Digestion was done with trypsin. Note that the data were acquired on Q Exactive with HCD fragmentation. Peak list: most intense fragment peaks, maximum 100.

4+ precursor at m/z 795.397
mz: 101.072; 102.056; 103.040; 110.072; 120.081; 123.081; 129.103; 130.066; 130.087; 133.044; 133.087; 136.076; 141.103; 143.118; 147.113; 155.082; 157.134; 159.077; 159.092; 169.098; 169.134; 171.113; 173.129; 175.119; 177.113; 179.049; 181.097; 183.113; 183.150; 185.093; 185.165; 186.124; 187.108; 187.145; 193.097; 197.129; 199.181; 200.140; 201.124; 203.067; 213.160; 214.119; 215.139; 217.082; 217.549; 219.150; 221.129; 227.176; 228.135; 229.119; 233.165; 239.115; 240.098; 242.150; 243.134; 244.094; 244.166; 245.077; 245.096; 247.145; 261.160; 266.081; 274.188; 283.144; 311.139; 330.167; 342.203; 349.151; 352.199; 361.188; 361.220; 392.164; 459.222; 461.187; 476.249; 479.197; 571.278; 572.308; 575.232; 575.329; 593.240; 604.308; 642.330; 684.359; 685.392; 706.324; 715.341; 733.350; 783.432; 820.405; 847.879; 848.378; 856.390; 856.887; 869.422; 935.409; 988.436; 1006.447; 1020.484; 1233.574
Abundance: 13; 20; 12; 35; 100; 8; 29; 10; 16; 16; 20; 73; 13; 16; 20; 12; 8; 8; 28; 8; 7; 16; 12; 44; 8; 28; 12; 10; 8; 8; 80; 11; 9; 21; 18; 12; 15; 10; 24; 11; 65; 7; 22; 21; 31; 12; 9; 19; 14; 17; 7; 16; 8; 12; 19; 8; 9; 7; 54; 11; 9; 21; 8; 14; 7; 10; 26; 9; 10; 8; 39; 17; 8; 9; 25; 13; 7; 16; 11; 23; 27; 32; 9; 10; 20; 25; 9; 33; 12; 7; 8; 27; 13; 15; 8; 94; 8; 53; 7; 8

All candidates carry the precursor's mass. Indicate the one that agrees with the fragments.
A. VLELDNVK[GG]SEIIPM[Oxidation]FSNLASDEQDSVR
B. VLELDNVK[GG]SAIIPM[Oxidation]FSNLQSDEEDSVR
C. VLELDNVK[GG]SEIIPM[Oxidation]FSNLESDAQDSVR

A: VLELDNVK[GG]SEIIPM[Oxidation]FSNLASDEQDSVR. Count the b and y ions that match: 15 for A, 8 for B and 12 for C.

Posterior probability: 99%
Fragment matches: 101.072 (Q immonium), 102.056 (E immonium), 120.081 (F immonium), 175.119 (y1), 185.165 (a2), 213.160 (b2), 274.188 (y2), 330.167 (internal-SEI), 342.203 (b3), 349.151 (internal-FSN), 361.220 (y3), 392.164 (internal-PM[Oxidation]F), 459.222 (y4-NH3), 476.249 (y4), 479.197 (internal-PM[Oxidation]FS), 572.308 (internal-K[GG]SEI), 593.240 (internal-PM[Oxidation]FSN), 604.308 (y5), 684.359 (b6), 706.324 (internal-PM[Oxidation]FSNL), 715.341 (y6-H2O), 733.350 (y6), 783.432 (b7), 847.879 (y15-NH3++), 848.378 (y7), 856.390 (y15++), 856.887 (y15++ 13C), 935.409 (y8), 988.436 (y9-H2O), 1006.447 (y9), 1233.574 (y11)